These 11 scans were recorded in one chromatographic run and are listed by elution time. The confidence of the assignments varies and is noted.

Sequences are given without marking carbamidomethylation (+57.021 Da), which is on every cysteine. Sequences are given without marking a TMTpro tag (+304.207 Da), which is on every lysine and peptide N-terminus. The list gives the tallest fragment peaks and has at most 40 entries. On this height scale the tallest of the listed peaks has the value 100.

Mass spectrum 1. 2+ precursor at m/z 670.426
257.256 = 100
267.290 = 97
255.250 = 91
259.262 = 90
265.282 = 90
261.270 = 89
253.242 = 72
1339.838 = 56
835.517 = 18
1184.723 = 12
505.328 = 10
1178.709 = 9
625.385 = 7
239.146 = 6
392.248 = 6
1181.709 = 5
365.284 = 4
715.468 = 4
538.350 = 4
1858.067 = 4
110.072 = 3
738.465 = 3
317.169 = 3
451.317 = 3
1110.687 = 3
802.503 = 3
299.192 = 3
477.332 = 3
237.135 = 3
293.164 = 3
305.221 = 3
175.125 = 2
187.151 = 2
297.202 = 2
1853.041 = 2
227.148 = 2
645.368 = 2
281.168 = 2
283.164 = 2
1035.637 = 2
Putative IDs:
- SLPLSSK, 90%
Marked peaks:
392.248  b1
451.317  y1
477.332  a2
505.328  b2
538.350  y2
625.385  y3
715.468  b4
738.465  y4
802.503  b5
835.517  y5
1339.838  p

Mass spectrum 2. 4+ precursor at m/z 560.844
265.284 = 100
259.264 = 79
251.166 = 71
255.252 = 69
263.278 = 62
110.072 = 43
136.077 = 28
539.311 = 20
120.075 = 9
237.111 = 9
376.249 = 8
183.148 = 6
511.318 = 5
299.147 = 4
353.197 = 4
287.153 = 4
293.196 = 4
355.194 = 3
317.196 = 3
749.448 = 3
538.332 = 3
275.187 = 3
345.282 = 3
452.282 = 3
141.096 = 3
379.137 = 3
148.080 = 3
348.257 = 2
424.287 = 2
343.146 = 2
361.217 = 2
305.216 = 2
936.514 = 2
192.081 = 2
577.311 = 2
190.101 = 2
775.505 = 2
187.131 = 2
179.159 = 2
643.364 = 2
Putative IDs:
- AYPLADAHLTKK, 90%
Marked peaks:
110.072  immonium H
136.077  immonium Y
305.216  intact tag
348.257  a1
376.249  b1
511.318  a2
539.311  b2
749.448  b4

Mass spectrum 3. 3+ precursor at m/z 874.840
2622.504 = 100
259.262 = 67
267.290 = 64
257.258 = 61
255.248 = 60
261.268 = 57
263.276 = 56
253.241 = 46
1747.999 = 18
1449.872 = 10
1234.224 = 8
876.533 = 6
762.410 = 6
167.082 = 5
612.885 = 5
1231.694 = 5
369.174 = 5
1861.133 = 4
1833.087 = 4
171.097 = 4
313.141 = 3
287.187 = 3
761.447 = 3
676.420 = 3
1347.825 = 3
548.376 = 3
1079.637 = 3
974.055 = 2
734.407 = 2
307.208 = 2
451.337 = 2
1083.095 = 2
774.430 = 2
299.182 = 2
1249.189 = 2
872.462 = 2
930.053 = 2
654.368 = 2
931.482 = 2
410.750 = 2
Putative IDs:
- CPSILGGLAPEKDQPK, 90%
Marked peaks:
548.376  y2
676.420  y3
762.410  b4
774.430  y4-17
974.055  b13^2
1079.637  y15^2
1449.872  y7
1747.999  y11
1861.133  y12
2622.504  p

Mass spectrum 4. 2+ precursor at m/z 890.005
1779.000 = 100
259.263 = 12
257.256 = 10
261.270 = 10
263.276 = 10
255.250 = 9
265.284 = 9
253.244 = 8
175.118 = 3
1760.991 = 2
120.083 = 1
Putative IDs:
- GAFSGQSQPLLTLR, 60%
Marked peaks:
120.083  immonium F
175.118  y1
1779.000  p

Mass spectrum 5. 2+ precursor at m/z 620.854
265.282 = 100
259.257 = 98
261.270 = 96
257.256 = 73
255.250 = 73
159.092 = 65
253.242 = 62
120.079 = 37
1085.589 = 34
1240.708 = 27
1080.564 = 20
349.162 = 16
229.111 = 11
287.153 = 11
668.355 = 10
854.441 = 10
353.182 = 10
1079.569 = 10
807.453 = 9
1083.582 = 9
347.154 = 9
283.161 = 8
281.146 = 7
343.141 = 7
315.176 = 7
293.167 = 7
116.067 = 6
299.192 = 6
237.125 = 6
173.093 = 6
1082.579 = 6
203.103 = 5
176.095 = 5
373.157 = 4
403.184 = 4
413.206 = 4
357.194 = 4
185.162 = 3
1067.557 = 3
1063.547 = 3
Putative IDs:
- EFSWIVR, 90%
Marked peaks:
120.079  immonium F
159.092  immonium W
668.355  b3
807.453  y6
854.441  b4
1240.708  p

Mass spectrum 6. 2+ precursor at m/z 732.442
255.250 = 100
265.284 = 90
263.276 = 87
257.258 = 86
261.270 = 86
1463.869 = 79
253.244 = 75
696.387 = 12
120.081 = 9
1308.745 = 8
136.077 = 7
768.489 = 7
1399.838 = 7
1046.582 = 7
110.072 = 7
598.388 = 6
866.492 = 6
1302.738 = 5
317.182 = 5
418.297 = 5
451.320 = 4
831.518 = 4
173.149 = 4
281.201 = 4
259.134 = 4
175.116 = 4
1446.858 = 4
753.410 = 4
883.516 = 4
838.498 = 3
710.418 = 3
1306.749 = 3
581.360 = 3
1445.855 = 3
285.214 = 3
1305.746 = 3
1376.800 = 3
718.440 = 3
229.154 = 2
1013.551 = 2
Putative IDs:
- LYDGLFK, 90%
Marked peaks:
120.081  immonium F
136.077  immonium Y
418.297  b1
451.320  y1
581.360  b2
598.388  y2
696.387  b3
753.410  b4
768.489  y4
838.498  a5
866.492  b5
883.516  y5
1013.551  b6
1046.582  y6
1463.869  p

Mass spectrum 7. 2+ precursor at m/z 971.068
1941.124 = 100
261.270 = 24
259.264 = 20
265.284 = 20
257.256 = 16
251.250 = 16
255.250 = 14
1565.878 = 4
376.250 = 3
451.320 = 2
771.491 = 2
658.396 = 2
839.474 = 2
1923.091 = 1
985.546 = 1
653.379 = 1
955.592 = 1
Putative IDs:
- APGQLALFSVSDK, 90%
Marked peaks:
376.250  b1
451.320  y1
653.379  y3
658.396  b4
839.474  y5
955.592  b7
1565.878  y12
1941.124  p

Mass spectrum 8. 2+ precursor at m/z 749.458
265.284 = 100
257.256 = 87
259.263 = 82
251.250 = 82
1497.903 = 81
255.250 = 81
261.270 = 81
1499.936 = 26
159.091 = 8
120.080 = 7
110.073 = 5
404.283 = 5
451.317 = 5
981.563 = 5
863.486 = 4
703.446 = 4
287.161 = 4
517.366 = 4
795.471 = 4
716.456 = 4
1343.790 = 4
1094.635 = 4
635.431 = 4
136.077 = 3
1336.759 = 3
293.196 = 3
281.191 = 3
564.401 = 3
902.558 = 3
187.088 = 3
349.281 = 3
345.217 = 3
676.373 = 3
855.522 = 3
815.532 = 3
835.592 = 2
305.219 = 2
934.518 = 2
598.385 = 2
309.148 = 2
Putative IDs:
- VLWCALK, 90%
Marked peaks:
159.091  immonium W
404.283  b1
451.317  y1
517.366  b2
564.401  y2
635.431  y3
703.446  b3
795.471  y4
863.486  b4
934.518  b5
981.563  y5
1094.635  y6
1497.903  p

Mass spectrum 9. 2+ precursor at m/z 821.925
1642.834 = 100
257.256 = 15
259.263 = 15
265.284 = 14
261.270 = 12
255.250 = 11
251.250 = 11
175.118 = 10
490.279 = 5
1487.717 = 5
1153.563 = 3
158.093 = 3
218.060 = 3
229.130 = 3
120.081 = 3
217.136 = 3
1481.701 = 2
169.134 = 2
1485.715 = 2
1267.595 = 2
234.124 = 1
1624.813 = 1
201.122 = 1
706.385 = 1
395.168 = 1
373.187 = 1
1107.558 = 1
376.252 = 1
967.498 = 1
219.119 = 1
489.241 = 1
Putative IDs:
- ACGLNFADLMAR, 90%
Marked peaks:
120.081  immonium F
158.093  y1-17
175.118  y1
229.130  y2-17
376.252  b1
490.279  y4
706.385  b4
967.498  b6
1107.558  y10
1153.563  b8
1267.595  y11
1642.834  p

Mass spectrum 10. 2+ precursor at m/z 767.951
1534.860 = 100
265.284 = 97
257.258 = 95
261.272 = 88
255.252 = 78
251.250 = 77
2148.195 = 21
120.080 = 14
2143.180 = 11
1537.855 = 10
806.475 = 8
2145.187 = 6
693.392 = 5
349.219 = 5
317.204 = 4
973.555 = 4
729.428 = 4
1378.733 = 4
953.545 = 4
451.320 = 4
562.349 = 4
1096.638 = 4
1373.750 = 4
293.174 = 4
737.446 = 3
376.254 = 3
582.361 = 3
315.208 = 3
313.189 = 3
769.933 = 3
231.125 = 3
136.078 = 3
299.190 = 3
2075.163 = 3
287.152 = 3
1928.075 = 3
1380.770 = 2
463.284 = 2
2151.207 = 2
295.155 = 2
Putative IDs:
- ASVMLFMK, 90%
Marked peaks:
120.080  immonium F
376.254  b1
451.320  y1
463.284  b2
562.349  b3
582.361  y2
693.392  b4
729.428  y3
806.475  b5
953.545  b6
973.555  y5

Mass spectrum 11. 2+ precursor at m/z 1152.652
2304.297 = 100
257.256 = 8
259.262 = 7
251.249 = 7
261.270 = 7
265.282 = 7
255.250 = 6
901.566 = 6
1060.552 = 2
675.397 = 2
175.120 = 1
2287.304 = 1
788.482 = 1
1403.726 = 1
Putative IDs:
- LAADLLPFVPSMTLGEVAR, 90%
Marked peaks:
175.120  y1
675.397  b4
788.482  b5
901.566  b6
1060.552  y10
1403.726  y13
2304.297  p

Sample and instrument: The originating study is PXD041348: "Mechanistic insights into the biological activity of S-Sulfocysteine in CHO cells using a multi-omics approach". Organism: Cricetulus griseus. Digest: trypsin. The mass spectrometer was timsTOF Pro.